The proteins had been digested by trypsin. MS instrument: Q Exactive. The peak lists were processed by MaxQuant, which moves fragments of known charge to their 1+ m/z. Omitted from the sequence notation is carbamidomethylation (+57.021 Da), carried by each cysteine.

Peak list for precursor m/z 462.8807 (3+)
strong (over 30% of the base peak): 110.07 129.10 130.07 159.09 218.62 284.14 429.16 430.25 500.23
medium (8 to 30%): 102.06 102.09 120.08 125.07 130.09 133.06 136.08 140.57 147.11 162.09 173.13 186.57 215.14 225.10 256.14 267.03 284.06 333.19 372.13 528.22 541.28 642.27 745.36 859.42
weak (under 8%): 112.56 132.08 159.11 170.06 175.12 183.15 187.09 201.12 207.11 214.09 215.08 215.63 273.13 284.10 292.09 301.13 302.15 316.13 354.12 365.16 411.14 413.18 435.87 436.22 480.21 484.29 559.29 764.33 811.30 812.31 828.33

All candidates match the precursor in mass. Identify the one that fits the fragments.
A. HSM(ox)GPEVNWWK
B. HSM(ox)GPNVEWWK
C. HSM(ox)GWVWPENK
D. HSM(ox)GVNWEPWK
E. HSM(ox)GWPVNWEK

Option D. Ion types: b and y; matched: 7 for A, 7 for B, 6 for C, 14 for D and 6 for E.

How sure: almost certain, 99%
Assignments: y1 = 147.11, y2 = 333.19, y3 = 430.25, y3^2+ = 215.63, y4 = 559.29, y5 = 745.36, y6 = 859.42, b2 = 225.10, b3 = 372.13, b3^2+ = 186.57, b4 = 429.16, b4^2+ = 215.08, b5 = 528.22, b6 = 642.27, y1-H2O = 129.10, y1-NH3 = 130.09, y3-NH3^2+ = 207.11, y4-H2O = 541.28, b3-H2O = 354.12, b4-CH4SO = 365.16, b4-H2O = 411.14, a5 = 500.23, int PW-CO = 256.14, int NW-CO = 273.13, int PW = 284.14, int SM(ox)G = 292.09, int NW = 301.13, int WE = 316.13, int WEP = 413.18, immonium E = 102.06, immonium H = 110.07, immonium W = 159.09